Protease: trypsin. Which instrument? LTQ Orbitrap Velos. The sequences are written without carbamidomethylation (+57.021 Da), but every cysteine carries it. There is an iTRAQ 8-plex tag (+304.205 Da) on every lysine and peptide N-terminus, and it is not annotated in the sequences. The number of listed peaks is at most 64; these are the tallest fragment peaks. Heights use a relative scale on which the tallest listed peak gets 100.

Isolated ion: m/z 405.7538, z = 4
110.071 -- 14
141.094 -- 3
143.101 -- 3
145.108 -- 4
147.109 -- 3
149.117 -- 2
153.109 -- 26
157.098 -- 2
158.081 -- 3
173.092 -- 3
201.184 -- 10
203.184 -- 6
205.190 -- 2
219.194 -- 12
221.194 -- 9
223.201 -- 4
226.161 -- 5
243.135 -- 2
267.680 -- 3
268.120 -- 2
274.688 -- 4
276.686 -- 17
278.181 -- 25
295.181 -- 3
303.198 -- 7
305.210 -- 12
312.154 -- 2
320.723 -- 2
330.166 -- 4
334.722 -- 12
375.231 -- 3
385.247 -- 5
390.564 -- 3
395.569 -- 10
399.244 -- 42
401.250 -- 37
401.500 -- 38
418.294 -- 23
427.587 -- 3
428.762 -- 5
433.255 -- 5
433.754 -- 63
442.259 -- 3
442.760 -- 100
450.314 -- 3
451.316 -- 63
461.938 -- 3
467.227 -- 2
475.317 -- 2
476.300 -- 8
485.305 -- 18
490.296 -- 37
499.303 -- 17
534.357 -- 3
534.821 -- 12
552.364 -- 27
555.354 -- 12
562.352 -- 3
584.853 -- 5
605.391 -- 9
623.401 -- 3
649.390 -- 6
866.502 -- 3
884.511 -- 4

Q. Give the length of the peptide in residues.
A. It has 9 residues.

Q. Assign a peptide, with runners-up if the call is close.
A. IHLESLATK - 99%

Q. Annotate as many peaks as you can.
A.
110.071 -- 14 Imm-H
141.094 -- 3 ?
143.101 -- 3 ?
145.108 -- 4 ?
147.109 -- 3 ?
149.117 -- 2 ?
153.109 -- 26 ?
157.098 -- 2 ?
158.081 -- 3 ?
173.092 -- 3 internal AT
201.184 -- 10 ?
203.184 -- 6 ?
205.190 -- 2 ?
219.194 -- 12 ?
221.194 -- 9 ?
223.201 -- 4 ?
226.161 -- 5 y1^2
243.135 -- 2 internal LE
267.680 -- 3 y2-H2O^2
268.120 -- 2 ?
274.688 -- 4 ?
276.686 -- 17 y2^2
278.181 -- 25 b2^2
295.181 -- 3 ?
303.198 -- 7 y3-H2O^2
305.210 -- 12 tag ion
312.154 -- 2 internal LES-H2O
320.723 -- 2 ?
330.166 -- 4 internal LES
334.722 -- 12 b3^2
375.231 -- 3 ?
385.247 -- 5 ?
390.564 -- 3 ?
395.569 -- 10 ?
399.244 -- 42 b4^2
401.250 -- 37 precursor-H2O^4
401.500 -- 38 precursor-NH3^4
418.294 -- 23 b1
427.587 -- 3 ?
428.762 -- 5 ?
433.255 -- 5 ?
433.754 -- 63 b5-H2O^2
442.259 -- 3 ?
442.760 -- 100 b5^2
450.314 -- 3 ?
451.316 -- 63 y1
461.938 -- 3 ?
467.227 -- 2 internal HLES
475.317 -- 2 ?
476.300 -- 8 ?
485.305 -- 18 ?
490.296 -- 37 b6-H2O^2
499.303 -- 17 b6^2
534.357 -- 3 y2-H2O
534.821 -- 12 b7^2
552.364 -- 27 y2
555.354 -- 12 b2
562.352 -- 3 ?
584.853 -- 5 ?
605.391 -- 9 y3-H2O
623.401 -- 3 y3
649.390 -- 6 ?
866.502 -- 3 b5-H2O
884.511 -- 4 b5

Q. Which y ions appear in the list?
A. y1, y2 and y3.

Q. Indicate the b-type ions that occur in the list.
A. b1, b2, b3, b4, b5, b6 and b7.

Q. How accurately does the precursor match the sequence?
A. Calculated m/z: 405.7540; error: -0.4 ppm.

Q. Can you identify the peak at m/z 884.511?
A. For m/z 884.511, the assignment is b5: the first 5 residues (IHLES), charge 1+.